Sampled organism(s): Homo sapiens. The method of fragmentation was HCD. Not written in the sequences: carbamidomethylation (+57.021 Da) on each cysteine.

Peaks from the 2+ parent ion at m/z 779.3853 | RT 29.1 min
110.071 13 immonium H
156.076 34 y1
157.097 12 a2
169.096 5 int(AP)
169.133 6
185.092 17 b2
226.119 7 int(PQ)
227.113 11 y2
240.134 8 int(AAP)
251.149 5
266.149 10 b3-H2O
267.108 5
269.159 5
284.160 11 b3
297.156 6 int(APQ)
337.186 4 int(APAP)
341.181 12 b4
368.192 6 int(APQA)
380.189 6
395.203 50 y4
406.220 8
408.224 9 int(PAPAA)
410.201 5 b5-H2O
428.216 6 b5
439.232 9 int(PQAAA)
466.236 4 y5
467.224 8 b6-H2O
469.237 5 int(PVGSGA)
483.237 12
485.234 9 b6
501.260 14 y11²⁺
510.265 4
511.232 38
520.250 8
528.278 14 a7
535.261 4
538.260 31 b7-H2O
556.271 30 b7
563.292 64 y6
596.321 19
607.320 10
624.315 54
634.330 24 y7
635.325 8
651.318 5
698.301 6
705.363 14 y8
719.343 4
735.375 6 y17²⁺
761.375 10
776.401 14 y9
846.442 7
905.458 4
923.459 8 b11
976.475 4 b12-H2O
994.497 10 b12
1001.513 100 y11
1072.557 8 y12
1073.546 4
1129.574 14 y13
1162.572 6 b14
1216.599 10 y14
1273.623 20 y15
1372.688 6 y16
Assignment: SPVGSGAPQAAAPAPAAH at M+1
ID confidence: probable, 90%
Not ruled out: none
Calculated mass: 1555.7743 Da
Intensity explained: 74%
Organism: Homo sapiens